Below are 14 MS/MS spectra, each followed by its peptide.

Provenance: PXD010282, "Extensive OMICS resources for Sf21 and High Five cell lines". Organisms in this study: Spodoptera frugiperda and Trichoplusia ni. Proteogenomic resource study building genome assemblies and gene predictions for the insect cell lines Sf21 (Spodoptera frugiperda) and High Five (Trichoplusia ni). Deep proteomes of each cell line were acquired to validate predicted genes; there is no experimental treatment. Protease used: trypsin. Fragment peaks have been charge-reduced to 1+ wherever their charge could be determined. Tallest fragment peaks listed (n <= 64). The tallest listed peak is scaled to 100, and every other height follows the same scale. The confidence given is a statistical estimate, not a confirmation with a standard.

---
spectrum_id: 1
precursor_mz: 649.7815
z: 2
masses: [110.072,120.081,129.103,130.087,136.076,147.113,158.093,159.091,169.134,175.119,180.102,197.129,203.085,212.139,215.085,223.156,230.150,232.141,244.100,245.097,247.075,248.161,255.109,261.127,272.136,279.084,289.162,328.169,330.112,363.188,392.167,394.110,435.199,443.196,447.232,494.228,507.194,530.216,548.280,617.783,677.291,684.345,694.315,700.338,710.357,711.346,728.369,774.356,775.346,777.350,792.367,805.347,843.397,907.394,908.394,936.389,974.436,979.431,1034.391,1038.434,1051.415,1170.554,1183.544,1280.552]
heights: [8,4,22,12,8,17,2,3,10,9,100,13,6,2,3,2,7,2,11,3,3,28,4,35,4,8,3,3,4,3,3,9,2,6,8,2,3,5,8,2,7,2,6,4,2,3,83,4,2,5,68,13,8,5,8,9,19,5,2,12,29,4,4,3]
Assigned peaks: y1 +R (175.119); y2 +N (289.162); y4 +GT (447.232); y5 +T (548.280); y7 +PM(ox) (792.367); y8 +D (907.394); y9 +M (1038.434); b2 +LM(ox) (261.127); b3 +M (392.167); b4 +D (507.194); y1-NH3 (158.093); y2-NH3 (272.136); y7-CH4SO (728.369); y7-H2O (774.356); y7-NH3 (775.346); y8-CH4SO (843.397); y9-CH4SO (974.436); b2-CH4SO (197.129); b3-CH4SO (328.169); b4-CH4SO (443.196); parent-CH4SO 2+ (617.783); internal-M(ox)MD (394.110)
Proposed sequence: LM(ox)MDPM(ox)TGTNR, high
Modified residues: oxidation on M2 and oxidation on M6; Explained intensity: 44%; Order not fixed by the main ion series: L1-M2, P5-M6, G8-T9

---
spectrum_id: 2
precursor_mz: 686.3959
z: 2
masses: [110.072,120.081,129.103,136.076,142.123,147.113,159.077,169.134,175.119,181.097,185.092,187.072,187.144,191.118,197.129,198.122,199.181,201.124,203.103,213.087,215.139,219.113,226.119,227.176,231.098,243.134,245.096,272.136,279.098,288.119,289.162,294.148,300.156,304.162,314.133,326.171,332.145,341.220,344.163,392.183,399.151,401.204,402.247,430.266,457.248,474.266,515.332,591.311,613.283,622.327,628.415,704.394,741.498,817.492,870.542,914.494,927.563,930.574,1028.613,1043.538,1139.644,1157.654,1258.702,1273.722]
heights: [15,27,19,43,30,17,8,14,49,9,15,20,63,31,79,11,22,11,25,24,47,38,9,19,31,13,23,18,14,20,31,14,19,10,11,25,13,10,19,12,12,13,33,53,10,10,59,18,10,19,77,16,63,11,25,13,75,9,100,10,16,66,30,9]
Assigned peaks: y1 +R (175.119); y2 +N (289.162); y3 +I (402.247); y4 +L (515.332); y5 +I (628.415); y6 +I (741.498); y7 +E (870.542); y8 +G (927.563); y9 +T (1028.613); y10 +E (1157.654); y11 +T (1258.702); b2 +IT (215.139); y2-NH3 (272.136); y10-H2O (1139.644); b2-H2O (197.129); b3-H2O (326.171); b6-H2O (613.283); a2 (187.144); internal-TG (159.077); internal-GE (187.072); internal-II-CO (199.181); internal-TE-CO (203.103); internal-TE-H2O (213.087); internal-II (227.176); internal-TE (231.098); internal-EI (243.134); internal-ETG (288.119); internal-GEI (300.156); internal-TET-H2O (314.133); internal-TET (332.145); internal-LIN (341.220); internal-TGEI (401.204)
Proposed sequence: ITETGEIILINR, high
Modified residues: none; Explained intensity: 66%; Order not fixed by the main ion series: none

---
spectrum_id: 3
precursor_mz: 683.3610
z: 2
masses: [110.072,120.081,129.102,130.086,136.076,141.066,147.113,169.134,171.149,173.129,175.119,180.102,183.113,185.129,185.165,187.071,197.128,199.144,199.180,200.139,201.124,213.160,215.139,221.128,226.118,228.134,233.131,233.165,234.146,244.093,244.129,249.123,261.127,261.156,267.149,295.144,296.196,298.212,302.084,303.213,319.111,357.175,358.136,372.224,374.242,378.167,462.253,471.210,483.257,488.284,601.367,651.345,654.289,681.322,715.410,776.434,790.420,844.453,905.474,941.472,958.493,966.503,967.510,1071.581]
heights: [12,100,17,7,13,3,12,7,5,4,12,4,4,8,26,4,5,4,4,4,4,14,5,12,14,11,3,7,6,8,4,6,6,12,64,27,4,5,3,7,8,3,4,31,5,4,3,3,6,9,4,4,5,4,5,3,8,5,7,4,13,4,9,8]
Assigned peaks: y1 +K (147.113); y2 +N (261.156); y3 +L (374.242); y4 +N (488.284); y5 +L (601.367); y6 +N (715.410); y7 +E (844.453); y8 +N (958.493); y9 +I (1071.581); b2 +FF (295.144); y1-H2O (129.102); y1-NH3 (130.086); y2-NH3 (244.129); y8-NH3 (941.472); a2 (267.149); internal-IN-CO (200.139); internal-IN (228.134); internal-NE (244.093); internal-INE (357.175); internal-NEN (358.136); imm F (120.081)
Proposed sequence: FFINENLNLNK, high
Modified residues: none; Explained intensity: 51%; Order not fixed by the main ion series: none

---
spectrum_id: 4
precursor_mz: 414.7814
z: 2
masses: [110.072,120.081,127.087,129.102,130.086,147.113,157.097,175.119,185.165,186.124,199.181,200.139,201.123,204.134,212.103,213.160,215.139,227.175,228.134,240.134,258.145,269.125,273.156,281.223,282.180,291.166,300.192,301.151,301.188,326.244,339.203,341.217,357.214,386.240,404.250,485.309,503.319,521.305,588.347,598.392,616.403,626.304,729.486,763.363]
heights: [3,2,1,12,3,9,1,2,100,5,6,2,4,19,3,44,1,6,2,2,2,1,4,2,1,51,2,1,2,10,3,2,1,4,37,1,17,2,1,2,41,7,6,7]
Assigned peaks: y1 +K (147.113); y2 +G (204.134); y3 +S (291.166); y4 +L (404.250); y5 +V (503.319); y6 +L (616.403); y7 +I (729.486); b2 +VI (213.160); b3 +L (326.244); y1-H2O (129.102); y1-NH3 (130.086); y2-H2O (186.124); y3-H2O (273.156); y4-H2O (386.240); y5-H2O (485.309); y6-H2O (598.392); y6-NH3 2+ (300.192); a2 (185.165); internal-IL-CO (199.181); internal-LS (201.123); internal-IL (227.175); internal-LSG-H2O (240.134); internal-LSG (258.145); internal-VLSG (357.214)
Proposed sequence: VILVLSGK, high
Modified residues: none; Explained intensity: 89%; Order not fixed by the main ion series: none

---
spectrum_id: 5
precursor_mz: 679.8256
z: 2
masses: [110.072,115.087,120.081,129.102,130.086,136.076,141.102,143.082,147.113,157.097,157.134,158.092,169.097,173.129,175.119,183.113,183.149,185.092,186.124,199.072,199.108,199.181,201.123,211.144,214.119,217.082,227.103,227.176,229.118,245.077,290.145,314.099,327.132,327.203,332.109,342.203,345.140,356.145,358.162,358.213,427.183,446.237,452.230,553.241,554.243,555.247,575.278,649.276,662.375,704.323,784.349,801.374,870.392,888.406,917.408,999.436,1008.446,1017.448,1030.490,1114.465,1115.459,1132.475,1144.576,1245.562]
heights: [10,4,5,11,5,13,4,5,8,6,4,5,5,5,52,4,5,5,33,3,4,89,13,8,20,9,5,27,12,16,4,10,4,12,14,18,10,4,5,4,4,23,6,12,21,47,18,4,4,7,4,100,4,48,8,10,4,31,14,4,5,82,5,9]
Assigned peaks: y1 +R (175.119); y2 +D (290.145); y4 +GV (446.237); y5 +E (575.278); y6 +E (704.323); y7 +P (801.374); y8 +S (888.406); y9 +E (1017.448); y10 +D (1132.475); y11 +L (1245.562); b2 +LL (227.176); b3 +D (342.203); y1-NH3 (158.092); y7-NH3 (784.349); y8-H2O (870.392); y9-H2O (999.436); y10-H2O (1114.465); y10-NH3 (1115.459); a2 (199.181); internal-GV-CO (129.102); internal-GV (157.097); internal-SP (185.092); internal-ES-H2O (199.072); internal-PE-CO (199.108); internal-LD-CO (201.123); internal-ES (217.082); internal-PE (227.103); internal-LD (229.118); internal-DE (245.077); internal-DES-H2O (314.099); internal-DES (332.109); internal-PEE (356.145); internal-LDE (358.162)
Proposed sequence: LLDESPEEGVDR, high
Modified residues: none; Explained intensity: 69%; Order not fixed by the main ion series: G9-V10

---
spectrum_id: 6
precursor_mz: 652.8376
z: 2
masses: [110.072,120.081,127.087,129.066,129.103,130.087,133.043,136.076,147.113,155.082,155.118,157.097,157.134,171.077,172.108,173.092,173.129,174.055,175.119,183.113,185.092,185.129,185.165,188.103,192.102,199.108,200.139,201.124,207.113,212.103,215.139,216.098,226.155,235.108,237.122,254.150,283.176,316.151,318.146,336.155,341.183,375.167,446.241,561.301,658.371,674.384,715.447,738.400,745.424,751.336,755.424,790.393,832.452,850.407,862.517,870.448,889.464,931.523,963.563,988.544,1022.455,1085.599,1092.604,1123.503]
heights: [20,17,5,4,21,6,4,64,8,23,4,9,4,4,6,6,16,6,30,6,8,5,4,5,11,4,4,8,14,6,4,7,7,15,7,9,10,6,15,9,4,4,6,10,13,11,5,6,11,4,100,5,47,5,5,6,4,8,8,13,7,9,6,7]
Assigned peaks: y1 +R (175.119); y5 (658.371); y6 +P (755.424); y7 +D (870.448); b2 +YA (235.108); b3 +T (336.155); y6-NH3 (738.400); b3-H2O (318.146); a2 (207.113); internal-TVD (316.151); imm C(cam) (133.043); imm Y (136.076)
Proposed sequence: YATVDPPLLC(cam)R, high
Modified residues: carbamidomethylation on C10; Explained intensity: 39%; Order not fixed by the main ion series: Y1-A2, P7-C10

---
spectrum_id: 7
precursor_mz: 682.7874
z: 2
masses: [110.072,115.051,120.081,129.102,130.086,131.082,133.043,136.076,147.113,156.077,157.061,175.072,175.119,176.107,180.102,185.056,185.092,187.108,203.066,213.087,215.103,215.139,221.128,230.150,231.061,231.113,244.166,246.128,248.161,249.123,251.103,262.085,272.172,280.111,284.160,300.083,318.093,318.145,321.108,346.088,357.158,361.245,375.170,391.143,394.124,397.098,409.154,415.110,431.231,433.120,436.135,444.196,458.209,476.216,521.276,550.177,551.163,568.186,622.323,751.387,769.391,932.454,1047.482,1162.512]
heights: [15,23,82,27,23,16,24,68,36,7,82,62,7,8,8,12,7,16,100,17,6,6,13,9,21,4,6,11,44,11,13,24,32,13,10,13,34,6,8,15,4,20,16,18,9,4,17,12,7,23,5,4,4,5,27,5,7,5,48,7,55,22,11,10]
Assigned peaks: y1 +K (147.113); y2 +T (248.161); y3 +I (361.245); y4 +C(cam) (521.276); y5 +T (622.323); y6 +F (769.391); y7 +Y (932.454); y8 +D (1047.482); y9 +D (1162.512); b2 +SD (203.066); b3 +D (318.093); b4 +D (433.120); y1-H2O (129.102); y1-NH3 (130.086); y2-H2O (230.150); y6-H2O (751.387); b2-H2O (185.056); b3-H2O (300.083); b4-H2O (415.110); a2 (175.072); internal-IT (215.139); internal-FT-CO (221.128); internal-DD (231.061); internal-FT-H2O (231.113); internal-FT (249.123); internal-TC(cam) (262.085); internal-DDD (346.088); internal-TC(cam)I-H2O (357.158); internal-TC(cam)I (375.170); internal-FTC(cam)-H2O (391.143); internal-DDY (394.124); internal-FTC(cam) (409.154); internal-TC(cam)IT (476.216); imm F (120.081); imm C(cam) (133.043); imm Y (136.076)
Proposed sequence: SDDDYFTC(cam)ITK, high
Modified residues: carbamidomethylation on C8; Explained intensity: 73%; Order not fixed by the main ion series: S1-D2

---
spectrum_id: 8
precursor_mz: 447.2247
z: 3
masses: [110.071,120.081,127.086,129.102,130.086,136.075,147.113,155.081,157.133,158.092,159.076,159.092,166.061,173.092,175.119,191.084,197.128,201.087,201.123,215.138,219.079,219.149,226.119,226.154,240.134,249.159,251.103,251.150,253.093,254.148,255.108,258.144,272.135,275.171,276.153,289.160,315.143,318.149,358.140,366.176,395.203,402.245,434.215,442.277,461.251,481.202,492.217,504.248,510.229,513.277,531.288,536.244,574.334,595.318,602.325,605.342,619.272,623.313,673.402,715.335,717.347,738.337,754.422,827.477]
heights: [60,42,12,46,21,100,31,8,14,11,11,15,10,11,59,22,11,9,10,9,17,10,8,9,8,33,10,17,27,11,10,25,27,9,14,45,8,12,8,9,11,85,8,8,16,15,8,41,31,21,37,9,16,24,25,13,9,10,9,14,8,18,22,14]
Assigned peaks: y1 +R (175.119); y2 +N (289.160); y3 +I (402.245); y4 +E (531.288); y5 +A (602.325); y6 +D (717.347); b3 +GSI (258.144); b4 +H (395.203); b5 +D (510.229); b6 +I (623.313); b7 +D (738.337); y1-NH3 (158.092); y2-NH3 (272.135); y4-H2O (513.277); b3-H2O (240.134); b5-H2O (492.217); a6 (595.318); internal-IHD (366.176); internal-HDID (481.202); imm H (110.071)
Proposed sequence: GSIHDIDAEINR, high
Modified residues: none; Explained intensity: 41%; Order not fixed by the main ion series: G1-I3

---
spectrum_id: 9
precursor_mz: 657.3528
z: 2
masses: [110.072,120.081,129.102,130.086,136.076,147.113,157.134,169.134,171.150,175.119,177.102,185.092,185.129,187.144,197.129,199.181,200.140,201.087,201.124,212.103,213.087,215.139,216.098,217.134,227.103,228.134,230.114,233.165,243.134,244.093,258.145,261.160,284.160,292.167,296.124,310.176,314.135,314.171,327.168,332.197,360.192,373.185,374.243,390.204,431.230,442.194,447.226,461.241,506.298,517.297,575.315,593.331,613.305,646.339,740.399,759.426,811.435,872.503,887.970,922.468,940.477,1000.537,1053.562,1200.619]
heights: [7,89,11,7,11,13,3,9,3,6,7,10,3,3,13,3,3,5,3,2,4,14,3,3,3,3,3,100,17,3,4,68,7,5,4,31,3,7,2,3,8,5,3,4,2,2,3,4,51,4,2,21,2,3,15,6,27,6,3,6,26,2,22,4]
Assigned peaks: y1 +K (147.113); y4 +ELQ (517.297); y5 +E (646.339); y6 +L (759.426); y7 +I (872.503); b2 +DP (213.087); b3 +T (314.135); b4 +Q (442.194); y1-H2O (129.102); y1-NH3 (130.086); y2-NH3 (258.145); b3-H2O (296.124); a2 (185.092)
Proposed sequence: DPTQILEELQK, fairly high
Modified residues: none; Explained intensity: 11%; Order not fixed by the main ion series: D1-P2, E8-Q10

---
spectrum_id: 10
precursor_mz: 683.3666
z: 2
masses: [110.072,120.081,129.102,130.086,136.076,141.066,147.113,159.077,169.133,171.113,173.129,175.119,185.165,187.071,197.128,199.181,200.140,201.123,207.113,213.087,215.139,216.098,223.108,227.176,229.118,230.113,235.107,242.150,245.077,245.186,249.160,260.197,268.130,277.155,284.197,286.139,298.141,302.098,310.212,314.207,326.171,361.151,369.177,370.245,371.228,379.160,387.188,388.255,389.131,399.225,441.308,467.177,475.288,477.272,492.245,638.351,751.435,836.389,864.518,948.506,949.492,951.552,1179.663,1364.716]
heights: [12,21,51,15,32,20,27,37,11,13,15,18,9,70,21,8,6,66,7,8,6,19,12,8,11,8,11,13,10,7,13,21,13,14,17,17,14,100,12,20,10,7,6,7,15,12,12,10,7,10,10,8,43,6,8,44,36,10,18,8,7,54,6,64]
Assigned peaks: y1 +K (147.113); y2 +L (260.197); y3 +Q (388.255); y4 +S (475.288); y5 +Y (638.351); y6 +L (751.435); y7 +L (864.518); y8 +S (951.552); y10 +DI (1179.663); b2 +GE (187.071); b3 +D (302.098); y1-H2O (129.102); y1-NH3 (130.086); y3-H2O (370.245); y3-NH3 (371.228); a2 (159.077); internal-IS-CO (173.129); internal-LL-CO (199.181); internal-IS (201.123); internal-SQ (216.098); internal-LL (227.176); internal-DI (229.118); internal-QL (242.150); internal-ED (245.077); internal-LY-CO (249.160); internal-LY (277.155); internal-ISL (314.207); internal-YSQ-H2O (361.151); internal-YSQ (379.160); internal-SLLY (477.272); internal-LYSQ (492.245); imm Y (136.076)
Proposed sequence: GEDISLLYSQLK, high
Modified residues: none; Explained intensity: 66%; Order not fixed by the main ion series: G1-E2

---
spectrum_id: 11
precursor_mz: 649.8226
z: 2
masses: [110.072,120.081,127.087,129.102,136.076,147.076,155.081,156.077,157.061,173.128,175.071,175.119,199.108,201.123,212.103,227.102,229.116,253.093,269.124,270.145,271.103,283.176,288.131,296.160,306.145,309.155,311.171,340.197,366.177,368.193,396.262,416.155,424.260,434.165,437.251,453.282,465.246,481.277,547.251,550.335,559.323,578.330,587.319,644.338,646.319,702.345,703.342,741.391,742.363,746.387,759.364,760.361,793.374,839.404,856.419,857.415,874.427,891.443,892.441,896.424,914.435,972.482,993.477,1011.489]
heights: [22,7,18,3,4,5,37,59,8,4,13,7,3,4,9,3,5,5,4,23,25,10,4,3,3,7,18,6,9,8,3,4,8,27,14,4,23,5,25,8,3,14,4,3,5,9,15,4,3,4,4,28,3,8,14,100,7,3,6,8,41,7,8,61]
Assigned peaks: y1 +H (156.077); y2 +D (271.103); y3 +Y (434.165); y4 +I (547.251); y5 +V (646.319); y6 +G (703.342); y7 +G (760.361); y8 +P (857.415); y9 +G (914.435); y10 +P (1011.489); b2 +SS (175.071); y2-H2O (253.093); y3-H2O (416.155); y8-H2O (839.404); y9-H2O (896.424); y10-H2O (993.477); b2-H2O (157.061); b3-H2O (270.145); a2 (147.076); internal-PG-CO (127.087); internal-PG (155.081); internal-SL-CO (173.128); internal-SL (201.123); internal-GPG (212.103); internal-GPGG (269.124); internal-PGPG (309.155); internal-PGGV (311.171); internal-PGPGG (366.177); internal-PGPGGV (465.246); internal-PGGVIY (587.319); imm H (110.072); imm Y (136.076)
Proposed sequence: SSLPGPGGVIYDH, high
Modified residues: none; Explained intensity: 77%; Order not fixed by the main ion series: none

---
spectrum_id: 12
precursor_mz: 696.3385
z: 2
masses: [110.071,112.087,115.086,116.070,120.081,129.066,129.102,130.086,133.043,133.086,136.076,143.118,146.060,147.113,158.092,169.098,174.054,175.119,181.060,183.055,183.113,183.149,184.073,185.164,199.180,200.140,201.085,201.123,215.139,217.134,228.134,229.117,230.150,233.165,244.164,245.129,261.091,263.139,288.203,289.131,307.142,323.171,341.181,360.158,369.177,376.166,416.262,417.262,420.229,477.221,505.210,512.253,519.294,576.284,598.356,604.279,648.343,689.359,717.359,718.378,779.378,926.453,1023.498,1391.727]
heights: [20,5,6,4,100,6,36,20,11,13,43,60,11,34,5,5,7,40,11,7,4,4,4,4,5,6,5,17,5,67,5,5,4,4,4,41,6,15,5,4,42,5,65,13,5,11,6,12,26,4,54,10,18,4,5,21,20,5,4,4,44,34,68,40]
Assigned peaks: y1 +K (147.113); y2 +C(cam) (307.142); y3 +L (420.229); y4 +V (519.294); y5 +E (648.343); y6 +M (779.378); y7 +F (926.453); y8 +P (1023.498); y8 2+ (512.253); b4 (369.177); y1-H2O (129.102); y1-NH3 (130.086); y2-H2O (289.131); b2-H2O (181.060); a4 (341.181); internal-MEV (360.158); internal-PFM (376.166); internal-PFME (505.210); internal-PFMEV (604.279); internal-PFMEVL (717.359); imm F (120.081); imm C(cam) (133.043)
Proposed sequence: (pyro)-QSGIPFMEVLC(cam)K, high
Modified residues: cyclisation to pyroglutamate on the N-terminus and carbamidomethylation on C11; Explained intensity: 55%; Order not fixed by the main ion series: Q1-I4

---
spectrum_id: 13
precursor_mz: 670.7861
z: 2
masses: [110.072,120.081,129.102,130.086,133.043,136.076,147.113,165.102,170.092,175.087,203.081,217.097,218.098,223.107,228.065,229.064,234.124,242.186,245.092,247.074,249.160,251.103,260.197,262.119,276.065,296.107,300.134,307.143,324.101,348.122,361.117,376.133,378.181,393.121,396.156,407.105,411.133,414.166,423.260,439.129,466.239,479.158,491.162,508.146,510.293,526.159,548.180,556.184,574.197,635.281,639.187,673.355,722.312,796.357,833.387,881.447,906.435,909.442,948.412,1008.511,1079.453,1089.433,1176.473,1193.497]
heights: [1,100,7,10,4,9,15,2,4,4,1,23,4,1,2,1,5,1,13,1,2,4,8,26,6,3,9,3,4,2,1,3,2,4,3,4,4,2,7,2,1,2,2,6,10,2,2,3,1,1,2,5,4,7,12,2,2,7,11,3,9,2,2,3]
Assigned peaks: y1 +K (147.113); y2 +I (260.197); y3 +Y (423.260); y4 +S (510.293); y5 +Y (673.355); y6 +C(cam) (833.387); y7 +D (948.412); y8 +M (1079.453); y9 +N (1193.497); b2 +FN (262.119); y1-H2O (129.102); y1-NH3 (130.086); y2-H2O (242.186); y9-NH3 (1176.473); b2-NH3 (245.092); b3-NH3 (376.133); b4-NH3 (491.162); a2 (234.124); internal-YS-CO (223.107); internal-MD (247.074); internal-YS (251.103); internal-DC(cam) (276.065); internal-C(cam)Y-CO (296.107); internal-C(cam)Y (324.101); internal-NMD (361.117); internal-C(cam)YS-H2O (393.121); internal-YSY-H2O (396.156); internal-MDC(cam) (407.105); internal-C(cam)YS (411.133); internal-YSY (414.166); internal-DC(cam)Y (439.129); internal-DC(cam)YS (526.159); internal-C(cam)YSY (574.197); imm F (120.081); imm C(cam) (133.043); imm Y (136.076)
Proposed sequence: FNMDC(cam)YSYIK, high
Modified residues: carbamidomethylation on C5; Explained intensity: 75%; Order not fixed by the main ion series: none

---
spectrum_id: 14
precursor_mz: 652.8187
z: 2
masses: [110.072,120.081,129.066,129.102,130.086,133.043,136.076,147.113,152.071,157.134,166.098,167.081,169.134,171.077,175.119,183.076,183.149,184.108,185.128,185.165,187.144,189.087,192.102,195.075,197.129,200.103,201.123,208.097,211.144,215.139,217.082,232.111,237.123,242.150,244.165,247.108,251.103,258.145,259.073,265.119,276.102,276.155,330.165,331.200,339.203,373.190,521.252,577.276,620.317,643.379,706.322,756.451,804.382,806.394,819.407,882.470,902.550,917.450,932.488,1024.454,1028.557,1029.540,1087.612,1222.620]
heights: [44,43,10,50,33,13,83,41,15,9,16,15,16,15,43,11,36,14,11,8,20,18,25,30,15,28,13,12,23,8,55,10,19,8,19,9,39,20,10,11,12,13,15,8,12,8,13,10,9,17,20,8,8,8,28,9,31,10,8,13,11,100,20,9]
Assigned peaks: y1 +R (175.119); y4 +EC(cam)L (577.276); y5 +E (706.322); y6 +L (819.407); y7 +L (932.488); y8 +P (1029.540); b2 +QM(ox) (276.102); b2-NH3 (259.073); imm C(cam) (133.043)
Proposed sequence: QM(ox)PLLEEC(cam)LR, high
Modified residues: oxidation on M2 and carbamidomethylation on C8; Explained intensity: 18%; Order not fixed by the main ion series: Q1-M2, E7-L9